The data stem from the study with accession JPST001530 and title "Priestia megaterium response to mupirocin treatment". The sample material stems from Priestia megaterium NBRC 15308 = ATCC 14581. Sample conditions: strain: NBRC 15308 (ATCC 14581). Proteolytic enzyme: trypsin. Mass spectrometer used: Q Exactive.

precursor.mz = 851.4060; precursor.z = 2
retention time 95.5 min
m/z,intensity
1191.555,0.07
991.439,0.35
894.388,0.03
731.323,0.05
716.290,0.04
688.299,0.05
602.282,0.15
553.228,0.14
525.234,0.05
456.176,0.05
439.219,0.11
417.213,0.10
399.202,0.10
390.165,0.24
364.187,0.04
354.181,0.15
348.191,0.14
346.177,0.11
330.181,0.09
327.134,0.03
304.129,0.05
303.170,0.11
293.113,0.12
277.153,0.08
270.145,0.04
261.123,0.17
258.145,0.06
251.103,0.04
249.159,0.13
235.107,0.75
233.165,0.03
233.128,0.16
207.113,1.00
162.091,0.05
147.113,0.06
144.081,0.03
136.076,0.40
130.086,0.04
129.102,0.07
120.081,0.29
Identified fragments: 147.113 y1 +K, 439.219 y3 +YE, 602.282 y4 +Y, 731.323 y5 +E, 894.388 y6 +Y, 991.439 y7 +P, 1191.555 y9 +SL, 235.107 b2 +SF, 348.191 b3 +L, 129.102 y1-H2O, 130.086 y1-NH3, 258.145 y2-H2O, 330.181 b3-H2O, 207.113 a2, 233.128 int(PY-CO), 249.159 int(LY-CO), 251.103 int(YS), 261.123 int(PY), 277.153 int(LY), 293.113 int(YE), 327.134 int(YY), 346.177 int(LYS-H2O), 364.187 int(LYS), 390.165 int(PYE), 456.176 int(YEY), 553.228 int(PYEY), 716.290 int(PYEYY), 120.081 imm F, 136.076 imm Y
Peptide: SFLYSLPYEYYEK - 0.99
Mods: none
Elemental formula: C84H112N14O24
Backbone bonds with an ion: 9 of 12
Species: Priestia megaterium
Observed mass: 1700.797 Da